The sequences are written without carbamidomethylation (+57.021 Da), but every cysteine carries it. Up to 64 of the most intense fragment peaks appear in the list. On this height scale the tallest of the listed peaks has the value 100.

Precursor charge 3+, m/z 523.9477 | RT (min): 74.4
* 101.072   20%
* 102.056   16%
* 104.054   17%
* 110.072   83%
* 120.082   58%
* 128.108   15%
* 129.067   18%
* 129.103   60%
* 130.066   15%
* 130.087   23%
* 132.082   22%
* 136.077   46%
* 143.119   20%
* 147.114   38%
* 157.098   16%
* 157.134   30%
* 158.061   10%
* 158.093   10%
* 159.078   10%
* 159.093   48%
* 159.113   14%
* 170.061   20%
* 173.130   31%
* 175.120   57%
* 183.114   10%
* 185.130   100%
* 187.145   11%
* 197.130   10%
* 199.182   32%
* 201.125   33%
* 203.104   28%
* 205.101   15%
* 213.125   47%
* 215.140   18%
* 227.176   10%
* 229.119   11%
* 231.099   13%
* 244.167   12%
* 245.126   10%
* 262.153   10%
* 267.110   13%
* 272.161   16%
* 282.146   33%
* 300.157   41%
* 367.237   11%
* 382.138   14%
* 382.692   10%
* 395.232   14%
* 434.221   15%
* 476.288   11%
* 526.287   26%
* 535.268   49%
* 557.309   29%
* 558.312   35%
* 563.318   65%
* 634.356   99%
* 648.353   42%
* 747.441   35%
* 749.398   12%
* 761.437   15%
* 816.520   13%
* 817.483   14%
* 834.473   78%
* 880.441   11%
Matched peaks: 101.07 = immonium Q, 102.06 = immonium E, 104.05 = immonium M, 110.07 = immonium H, 158.09 = b2^2, 159.09 = immonium W, 175.12 = y1, 434.22 = y3, 535.27 = y4, 648.35 = y5, 761.44 = y6
First choice: WKEHDLLLTMQR (prob. 0.99)
Formula: C70H112N20O19S; Calculated monoisotopic mass: 1568.8133 Da; Explained intensity: 21%; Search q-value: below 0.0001; From protein: Large ribosomal subunit protein mL38 (CAALFM_C203560CA, Q5AHD3); Protein's organism: Candida albicans; Measured neutral mass: 1568.821 Da; Residues the ladder does not order: W1-K2, E3-L6, M10-Q11

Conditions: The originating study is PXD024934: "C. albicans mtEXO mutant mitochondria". The biological source of the sample is Candida albicans. Experimental condition: material: isolated mitochondria; extract: FASP trypsin digest. Enzymatic digestion was performed using trypsin. For these measurements the instrument was LTQ Orbitrap Elite and fragmentation was done by HCD.